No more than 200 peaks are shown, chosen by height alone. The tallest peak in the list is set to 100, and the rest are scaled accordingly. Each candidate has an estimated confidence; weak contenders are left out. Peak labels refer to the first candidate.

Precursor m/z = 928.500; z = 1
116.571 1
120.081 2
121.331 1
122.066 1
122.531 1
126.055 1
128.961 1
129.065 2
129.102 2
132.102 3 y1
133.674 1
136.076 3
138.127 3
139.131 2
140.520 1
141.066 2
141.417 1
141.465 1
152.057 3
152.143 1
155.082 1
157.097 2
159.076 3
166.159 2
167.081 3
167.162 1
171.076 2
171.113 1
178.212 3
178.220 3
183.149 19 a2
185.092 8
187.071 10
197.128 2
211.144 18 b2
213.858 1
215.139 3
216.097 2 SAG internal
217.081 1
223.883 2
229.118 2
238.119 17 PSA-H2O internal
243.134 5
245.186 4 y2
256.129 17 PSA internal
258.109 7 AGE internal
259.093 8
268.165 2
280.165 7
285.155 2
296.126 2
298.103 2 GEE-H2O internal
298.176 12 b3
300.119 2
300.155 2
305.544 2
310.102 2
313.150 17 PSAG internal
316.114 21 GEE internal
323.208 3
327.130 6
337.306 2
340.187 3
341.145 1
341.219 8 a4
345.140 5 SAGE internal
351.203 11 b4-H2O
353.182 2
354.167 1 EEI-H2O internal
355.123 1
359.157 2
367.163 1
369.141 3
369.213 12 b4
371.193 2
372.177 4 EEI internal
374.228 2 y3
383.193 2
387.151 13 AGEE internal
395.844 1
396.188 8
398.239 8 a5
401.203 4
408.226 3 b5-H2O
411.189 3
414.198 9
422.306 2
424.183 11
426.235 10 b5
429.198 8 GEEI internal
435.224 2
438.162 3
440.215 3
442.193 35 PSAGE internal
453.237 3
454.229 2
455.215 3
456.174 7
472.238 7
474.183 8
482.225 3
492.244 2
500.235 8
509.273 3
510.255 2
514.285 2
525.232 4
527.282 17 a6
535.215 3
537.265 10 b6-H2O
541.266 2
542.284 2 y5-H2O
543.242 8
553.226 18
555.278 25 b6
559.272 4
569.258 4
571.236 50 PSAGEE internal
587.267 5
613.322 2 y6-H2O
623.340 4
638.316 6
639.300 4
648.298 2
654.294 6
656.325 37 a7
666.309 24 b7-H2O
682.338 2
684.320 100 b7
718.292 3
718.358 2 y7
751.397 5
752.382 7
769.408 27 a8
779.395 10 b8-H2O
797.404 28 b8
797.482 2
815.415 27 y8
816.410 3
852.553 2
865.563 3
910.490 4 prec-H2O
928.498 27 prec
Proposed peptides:
1. LPSAGEEIL [firm]
Mods: none
Molecular formula: C41H69N9O15
Monoisotopic mass: 927.4913 Da
Bonds covered: 8 of 8
Protein match: Translation initiation factor IF-2, mitochondrial (MTIF2, P46199)
Taxon: Homo sapiens
Measured neutral mass: 927.493 Da

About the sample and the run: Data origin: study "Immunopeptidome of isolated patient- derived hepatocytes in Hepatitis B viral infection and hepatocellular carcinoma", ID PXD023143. Origin (species): Homo sapiens. Experimental condition: extract: HLA-I bound peptides (immunoprecipitation). These are peptides measured without any protease digest. Tandem mass spectra were obtained on Orbitrap Fusion Lumos by means of HCD fragmentation.